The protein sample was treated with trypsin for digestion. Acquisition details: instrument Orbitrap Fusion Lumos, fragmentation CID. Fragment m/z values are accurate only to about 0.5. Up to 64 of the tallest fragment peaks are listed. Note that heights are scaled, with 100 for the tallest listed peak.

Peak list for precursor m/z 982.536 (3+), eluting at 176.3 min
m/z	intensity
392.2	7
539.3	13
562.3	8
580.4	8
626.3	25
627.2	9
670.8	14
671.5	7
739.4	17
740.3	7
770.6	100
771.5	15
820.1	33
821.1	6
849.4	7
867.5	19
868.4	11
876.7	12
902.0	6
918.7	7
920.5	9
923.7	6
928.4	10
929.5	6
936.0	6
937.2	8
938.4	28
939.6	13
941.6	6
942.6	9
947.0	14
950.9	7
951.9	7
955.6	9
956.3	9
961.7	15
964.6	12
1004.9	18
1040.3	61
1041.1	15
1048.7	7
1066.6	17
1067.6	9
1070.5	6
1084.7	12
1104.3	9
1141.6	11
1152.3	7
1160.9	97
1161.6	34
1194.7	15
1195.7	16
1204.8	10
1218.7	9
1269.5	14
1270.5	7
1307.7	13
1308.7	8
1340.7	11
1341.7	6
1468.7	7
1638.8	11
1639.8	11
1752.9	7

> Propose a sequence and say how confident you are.
[+229.1629]-GPPVSFQQAQAQAVLQQAQLSM[+31.9898]K[+229.1629]
Probability correct: 90%

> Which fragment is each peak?
y2+ = 539.3, b4-H2O+ = 562.3, b4+ = 580.4, y3+ = 626.3, y3+ 13C = 627.2, b11++ = 670.8, y4+ = 739.4, y4+ 13C = 740.3, b13++ = 770.6, b14++ = 820.1, y5-H2O+ = 849.4, y5+ = 867.5, y5+ 13C = 868.4, b15++ = 876.7, y6-H2O+ = 920.5, y6+ or y15++ = 938.4, b7+ = 942.6, b17++ = 1004.9, b18++ = 1040.3, y7+ = 1066.6, y7+ 13C = 1067.6, b8+ = 1070.5, b19++ = 1104.3, b9+ = 1141.6, b20++ = 1160.9, y8+ = 1194.7, y9+ = 1307.7, y9+ 13C = 1308.7, b11+ = 1340.7, b11+ 13C = 1341.7, b12+ = 1468.7, b14+ = 1638.8, b14+ 13C = 1639.8

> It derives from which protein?
Collagen type V alpha 3 chain (Col5a3, Q9JLI2), residues 455 to 477.